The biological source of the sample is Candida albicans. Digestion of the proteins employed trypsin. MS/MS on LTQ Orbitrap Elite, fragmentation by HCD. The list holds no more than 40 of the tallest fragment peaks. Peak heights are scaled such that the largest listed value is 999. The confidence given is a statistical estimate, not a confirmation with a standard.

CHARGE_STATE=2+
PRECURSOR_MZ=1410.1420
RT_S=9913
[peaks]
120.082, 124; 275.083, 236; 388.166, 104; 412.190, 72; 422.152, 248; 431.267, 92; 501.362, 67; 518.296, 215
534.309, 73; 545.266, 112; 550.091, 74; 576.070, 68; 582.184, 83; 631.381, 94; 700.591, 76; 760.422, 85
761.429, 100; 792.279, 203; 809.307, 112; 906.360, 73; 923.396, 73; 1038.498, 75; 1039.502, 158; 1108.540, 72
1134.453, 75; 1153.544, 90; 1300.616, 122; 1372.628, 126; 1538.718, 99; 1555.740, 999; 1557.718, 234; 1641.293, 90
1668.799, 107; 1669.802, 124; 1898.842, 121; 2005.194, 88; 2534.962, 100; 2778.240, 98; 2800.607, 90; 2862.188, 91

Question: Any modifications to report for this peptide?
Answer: Yes, the peptide bears carbamidomethylation on C1 and carbamidomethylation on C4.

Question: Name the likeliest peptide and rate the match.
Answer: C[+57.0215]NFC[+57.0215]NLLNDIPSAFDYDEISGQVK
Match probability: 0.99

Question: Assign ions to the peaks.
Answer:
| m/z | ion |
|---|---|
| 1555.740 | y14 |
| 422.152 | b3 |
| 275.083 | b2 |
| 518.296 | y5 |
| 792.279 | b6-NH3 |
| 120.082 | immonium F |
| 1669.802 | y15 M+1 |
| 1300.616 | y11 |
| 809.307 | b6 |
| 1668.799 | y15 |
| 388.166 | int(C[+57.0215]NL) |
| 1538.718 | y14-NH3 |
| 631.381 | y6 |
| 431.267 | y4 |
| 1153.544 | y10 |
| 760.422 | y7 |
| 582.184 | b4 |
| 1134.453 | b9-NH3 |